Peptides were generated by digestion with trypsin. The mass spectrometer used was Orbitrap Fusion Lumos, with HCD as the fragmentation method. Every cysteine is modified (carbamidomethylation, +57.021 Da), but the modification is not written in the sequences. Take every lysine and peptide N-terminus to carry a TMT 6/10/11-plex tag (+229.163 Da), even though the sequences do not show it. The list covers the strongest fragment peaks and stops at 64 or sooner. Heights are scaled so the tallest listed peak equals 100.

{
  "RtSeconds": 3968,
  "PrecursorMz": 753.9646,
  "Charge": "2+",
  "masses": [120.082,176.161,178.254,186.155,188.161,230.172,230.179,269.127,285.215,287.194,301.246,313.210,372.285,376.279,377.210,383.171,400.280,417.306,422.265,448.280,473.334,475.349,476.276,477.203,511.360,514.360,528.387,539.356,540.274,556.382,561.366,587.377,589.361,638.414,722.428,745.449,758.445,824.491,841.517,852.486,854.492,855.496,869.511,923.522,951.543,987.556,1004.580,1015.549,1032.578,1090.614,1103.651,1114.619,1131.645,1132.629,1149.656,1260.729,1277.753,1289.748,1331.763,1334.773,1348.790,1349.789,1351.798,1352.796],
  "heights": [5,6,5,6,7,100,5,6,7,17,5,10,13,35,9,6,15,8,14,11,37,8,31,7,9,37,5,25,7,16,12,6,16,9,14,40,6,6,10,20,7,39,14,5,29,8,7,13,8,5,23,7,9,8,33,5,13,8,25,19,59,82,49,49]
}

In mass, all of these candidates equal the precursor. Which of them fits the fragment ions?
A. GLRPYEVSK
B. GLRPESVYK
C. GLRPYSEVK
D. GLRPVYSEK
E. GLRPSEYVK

Answer: E

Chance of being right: 99%
Peak assignments:
m/z 230.17: cleaved tag
m/z 287.19: b1
m/z 372.29: a2
m/z 376.28: y1
m/z 400.28: b2
m/z 475.35: y2
m/z 476.28: y6^2
m/z 477.20: int(PSEY)
m/z 528.39: a3
m/z 539.36: b3-NH3
m/z 556.38: b3
m/z 638.41: y3
m/z 745.45: prec-NH3^2
m/z 841.52: a6
m/z 852.49: b6-NH3
m/z 854.49: y5
m/z 869.51: b6
m/z 951.54: y6
m/z 1004.58: a7
m/z 1015.55: b7-NH3
m/z 1032.58: b7
m/z 1090.61: y7-NH3
m/z 1103.65: a8
m/z 1114.62: b8-NH3
m/z 1131.65: b8